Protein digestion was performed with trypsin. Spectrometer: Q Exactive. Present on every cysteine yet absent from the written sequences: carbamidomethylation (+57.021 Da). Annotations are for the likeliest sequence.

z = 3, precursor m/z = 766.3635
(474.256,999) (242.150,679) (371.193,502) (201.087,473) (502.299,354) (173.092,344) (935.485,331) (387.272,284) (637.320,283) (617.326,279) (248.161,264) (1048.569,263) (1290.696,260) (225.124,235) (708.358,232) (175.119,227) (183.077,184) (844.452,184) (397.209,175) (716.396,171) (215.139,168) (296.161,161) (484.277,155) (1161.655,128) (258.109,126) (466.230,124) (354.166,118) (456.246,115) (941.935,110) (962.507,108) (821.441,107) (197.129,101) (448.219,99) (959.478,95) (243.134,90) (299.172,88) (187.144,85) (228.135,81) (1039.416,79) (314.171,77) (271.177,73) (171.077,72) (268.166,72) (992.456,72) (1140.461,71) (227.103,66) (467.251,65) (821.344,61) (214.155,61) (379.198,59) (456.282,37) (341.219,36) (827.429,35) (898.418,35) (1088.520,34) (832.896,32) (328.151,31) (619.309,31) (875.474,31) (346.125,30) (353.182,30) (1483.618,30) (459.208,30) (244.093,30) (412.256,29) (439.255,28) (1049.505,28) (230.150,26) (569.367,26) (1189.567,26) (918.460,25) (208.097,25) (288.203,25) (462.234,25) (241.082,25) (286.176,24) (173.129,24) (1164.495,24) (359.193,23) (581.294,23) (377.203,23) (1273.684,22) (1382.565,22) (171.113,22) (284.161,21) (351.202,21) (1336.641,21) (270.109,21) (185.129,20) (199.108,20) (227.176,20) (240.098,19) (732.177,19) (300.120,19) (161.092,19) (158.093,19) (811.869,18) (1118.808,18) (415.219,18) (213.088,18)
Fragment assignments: y1 (175.119), y2 (288.203), y3 (387.272), y4 (502.299), y5 (617.326), y6 (716.396), y7 (844.452), y8 (959.478), y9 (1088.520), y10 (1189.567), y11 (1336.641), y14^2 (832.896), y15^2 (898.418), y16^2 (941.935), y17^2 (992.456), b2 (201.087), b3 (314.171), b4 (415.219), y1-NH3 (158.093), y2-NH3 (271.177), y7-NH3 (827.429), b2-H2O (183.077), b3-H2O (296.161), b4-H2O (397.209), a2 (173.092), a3 (286.176), int TED (346.125)
Top candidate: EALTSMGDRFTEDQVDDVLR
Certainty: 99%
Chemical formula: C95H153N27O37S; Calculated mass: 2296.0641 Da; Precursor error: +2.0 ppm; Intensity explained: 33%; Cleavages seen: 16 of 19; Residues the ladder does not order: E1-A2, G7-R9